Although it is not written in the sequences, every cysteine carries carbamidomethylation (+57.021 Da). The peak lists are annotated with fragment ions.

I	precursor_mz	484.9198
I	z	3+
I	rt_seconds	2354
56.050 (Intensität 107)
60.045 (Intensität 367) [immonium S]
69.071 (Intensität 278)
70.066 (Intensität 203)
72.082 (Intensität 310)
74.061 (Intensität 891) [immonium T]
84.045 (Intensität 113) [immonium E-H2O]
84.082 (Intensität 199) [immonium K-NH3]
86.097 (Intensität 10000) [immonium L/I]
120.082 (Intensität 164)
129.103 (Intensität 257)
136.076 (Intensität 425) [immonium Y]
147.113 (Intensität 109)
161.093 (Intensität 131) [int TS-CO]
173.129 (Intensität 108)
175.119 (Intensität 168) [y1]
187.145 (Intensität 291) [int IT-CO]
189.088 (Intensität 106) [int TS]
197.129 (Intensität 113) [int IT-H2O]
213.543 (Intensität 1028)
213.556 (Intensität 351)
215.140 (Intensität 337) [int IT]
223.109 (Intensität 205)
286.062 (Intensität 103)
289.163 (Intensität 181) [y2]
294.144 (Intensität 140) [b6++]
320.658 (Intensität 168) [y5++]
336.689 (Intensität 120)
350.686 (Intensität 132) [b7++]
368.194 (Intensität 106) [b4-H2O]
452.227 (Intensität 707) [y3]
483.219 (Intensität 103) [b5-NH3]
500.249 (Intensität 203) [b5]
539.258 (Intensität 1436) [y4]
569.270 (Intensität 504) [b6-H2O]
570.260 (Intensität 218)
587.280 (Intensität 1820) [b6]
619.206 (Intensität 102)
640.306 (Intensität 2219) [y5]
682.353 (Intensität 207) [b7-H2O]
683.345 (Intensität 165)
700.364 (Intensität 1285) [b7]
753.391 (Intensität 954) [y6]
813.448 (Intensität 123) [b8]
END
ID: KGEANSIITSYNR
Estimated probability: 0.99
Also possible: n/a
Modifications: none; Molecular formula: C61H101N19O22; Monoisotopic mass: 1451.7369 Da; Precursor mass error: +0.5 ppm; Share of listed intensity explained: 86%; Bonds covered: 8 of 12; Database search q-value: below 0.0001; Organism: Cryptococcus neoformans; Precursor neutral mass: 1451.738 Da; Stretches of unproven order: K1-N5

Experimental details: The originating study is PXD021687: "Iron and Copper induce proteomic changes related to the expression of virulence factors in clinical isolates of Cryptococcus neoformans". The biological source of the sample is Cryptococcus neoformans VNI. The study asks how combined iron and copper exposure changes the cytoplasmic proteome of two clinical isolates of Cryptococcus neoformans var. grubii VNI with high and low pathogenicity. Each isolate was grown in minimal medium with or without 50 µM iron plus 500 µM copper, in four biological replicates, and the conditions were compared by label-free quantitative proteomics. Enzymatic digestion was performed using trypsin. Instrument | Q Exactive HF.